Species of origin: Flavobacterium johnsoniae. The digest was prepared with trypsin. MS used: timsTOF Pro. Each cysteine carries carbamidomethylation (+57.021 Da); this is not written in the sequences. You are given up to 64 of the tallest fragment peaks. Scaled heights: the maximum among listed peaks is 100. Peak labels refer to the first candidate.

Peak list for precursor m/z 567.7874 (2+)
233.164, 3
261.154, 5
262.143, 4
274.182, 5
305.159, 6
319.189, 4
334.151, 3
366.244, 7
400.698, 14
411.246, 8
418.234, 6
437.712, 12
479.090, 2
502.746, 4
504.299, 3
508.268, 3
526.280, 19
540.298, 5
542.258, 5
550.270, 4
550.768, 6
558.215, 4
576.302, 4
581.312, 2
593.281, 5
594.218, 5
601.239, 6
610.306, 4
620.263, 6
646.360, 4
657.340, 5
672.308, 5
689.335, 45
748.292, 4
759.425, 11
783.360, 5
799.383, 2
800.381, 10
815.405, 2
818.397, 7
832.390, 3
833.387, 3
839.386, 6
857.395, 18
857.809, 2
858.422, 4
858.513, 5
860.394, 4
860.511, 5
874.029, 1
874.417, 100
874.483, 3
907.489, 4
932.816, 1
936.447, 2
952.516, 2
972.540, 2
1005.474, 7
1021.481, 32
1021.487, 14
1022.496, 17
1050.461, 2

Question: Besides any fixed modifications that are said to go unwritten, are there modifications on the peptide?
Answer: None.

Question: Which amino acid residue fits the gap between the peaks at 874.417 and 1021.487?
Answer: The separation is 147.070, consistent with phenylalanine (F) at residue mass 147.068.

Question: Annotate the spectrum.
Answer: 411.246 (y3) | 689.335 (y5) | 874.417 (y7) | 437.712 (y7^2+) | 1021.487 (y8) | 508.268 (y4-H2O) | 672.308 (y5-NH3) | 799.383 (y6-H2O) | 857.395 (y7-NH3) | 233.164 (a2) | 1022.496 (y8 isotope)

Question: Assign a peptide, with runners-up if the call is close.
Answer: IFGQYDHVR, 99%

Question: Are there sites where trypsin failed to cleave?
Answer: No missed cleavages.

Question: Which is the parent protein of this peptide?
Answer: Methyltransferase domain-containing protein (SAMN05444388_101144, A0A1M6RNV2), residues 199 to 207 (other genes whose proteins hold it: 1).